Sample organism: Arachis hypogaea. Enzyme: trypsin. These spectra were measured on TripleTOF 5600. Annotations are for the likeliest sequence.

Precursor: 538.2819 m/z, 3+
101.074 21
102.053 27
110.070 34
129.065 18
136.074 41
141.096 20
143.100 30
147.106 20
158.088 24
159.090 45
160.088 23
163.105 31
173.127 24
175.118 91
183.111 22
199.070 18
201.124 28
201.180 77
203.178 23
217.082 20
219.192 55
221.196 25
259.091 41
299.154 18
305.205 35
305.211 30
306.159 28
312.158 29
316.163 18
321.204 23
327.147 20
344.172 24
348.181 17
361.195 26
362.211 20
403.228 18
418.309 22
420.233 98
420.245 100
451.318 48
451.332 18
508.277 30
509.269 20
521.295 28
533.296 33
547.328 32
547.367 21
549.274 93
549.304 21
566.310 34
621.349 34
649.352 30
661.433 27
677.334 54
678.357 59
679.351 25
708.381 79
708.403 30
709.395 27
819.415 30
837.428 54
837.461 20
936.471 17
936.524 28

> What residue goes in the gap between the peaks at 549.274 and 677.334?
Gap 128.060: glutamine (Q), residue mass 128.059.

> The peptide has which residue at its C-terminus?
Residue: arginine (R).

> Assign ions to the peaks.
175.118: y1, 361.195: y2, 508.277: y3, 621.349: y4, 708.381: y5, 837.428: y6, 420.245: b1, 549.274: b2, 677.334: b3, 344.172: y2-NH3, 819.415: y6-H2O, 521.295: a2, 649.352: a3, 159.090: W immonium, 305.211: tag ion

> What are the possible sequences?
(itraq8)-DEQVESLFWR
Chance of being right: 0.99

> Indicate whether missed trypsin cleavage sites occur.
Missed sites: 0.

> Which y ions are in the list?
y1, y2, y3, y4, y5 and y6.

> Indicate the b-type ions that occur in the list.
b1, b2 and b3.